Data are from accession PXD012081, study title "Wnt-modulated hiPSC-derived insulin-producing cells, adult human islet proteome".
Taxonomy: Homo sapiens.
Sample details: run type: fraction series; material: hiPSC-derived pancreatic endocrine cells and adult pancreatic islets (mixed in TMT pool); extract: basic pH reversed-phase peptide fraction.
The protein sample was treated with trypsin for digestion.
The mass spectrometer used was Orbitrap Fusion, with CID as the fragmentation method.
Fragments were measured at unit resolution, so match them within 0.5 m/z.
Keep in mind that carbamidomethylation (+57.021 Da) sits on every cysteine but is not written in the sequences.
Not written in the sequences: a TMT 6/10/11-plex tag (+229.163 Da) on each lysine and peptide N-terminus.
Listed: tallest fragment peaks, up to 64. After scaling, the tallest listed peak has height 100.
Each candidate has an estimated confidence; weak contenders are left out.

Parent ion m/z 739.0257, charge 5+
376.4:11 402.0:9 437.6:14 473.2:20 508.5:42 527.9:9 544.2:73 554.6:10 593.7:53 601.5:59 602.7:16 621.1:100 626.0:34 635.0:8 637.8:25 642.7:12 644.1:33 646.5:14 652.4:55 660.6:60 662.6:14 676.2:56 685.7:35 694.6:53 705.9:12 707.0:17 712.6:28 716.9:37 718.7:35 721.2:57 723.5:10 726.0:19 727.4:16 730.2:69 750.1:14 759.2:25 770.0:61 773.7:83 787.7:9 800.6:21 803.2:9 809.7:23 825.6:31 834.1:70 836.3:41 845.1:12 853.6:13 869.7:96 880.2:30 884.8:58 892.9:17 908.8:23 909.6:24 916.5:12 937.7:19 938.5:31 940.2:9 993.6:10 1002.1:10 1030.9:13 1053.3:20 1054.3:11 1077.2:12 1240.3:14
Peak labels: 376.4 (y1 +K); 601.5 (y3 +PQ); 770.0 (y10++); 834.1 (y11++ +Q); 1002.1 (y14++ +QHA); 726.0 (y16+++ +TA); 402.0 (b4++); 437.6 (b5++ +A); 508.5 (b7++ +AA); 593.7 (b9++ +AV); 644.1 (b10++ +T); 694.6 (b11++ +T); 759.2 (b12++ +E); 809.7 (b13++ +T); 845.1 (b14++ +A); 652.4 (b16+++ +QH); 1077.2 (b18++ +AQ); 718.7 (b18+++); 880.2 (b21+++ +GAK); 646.5 (a2); 836.3 (y19+++ or b14-H2O++); 916.5 (a6 or y22+++); 938.5 (y6-H2O or y13++)
Proposed sequence: KSGAAAAAVTTETAQHAQGAKPQVQPQK 99%
Mods: only the fixed ones | Formula: C149[13C]16H276N42[15N]4O48 | Calculated mass: 3690.0988 Da | Precursor mass error: -1.8 ppm | Matched intensity: 37% | Bond coverage: 15 of 27 | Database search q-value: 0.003 | From protein: Ferrochelatase, mitochondrial (FECH, P22830) | Protein positions: 37-64 | Organism: Homo sapiens | Precursor neutral mass: 3690.092 Da | Cleavage: one end was not made by the enzyme | Residues the ladder does not order: K1-A4, A8-V9, Q15-H16, G19-K21, P22-Q25, P26-Q27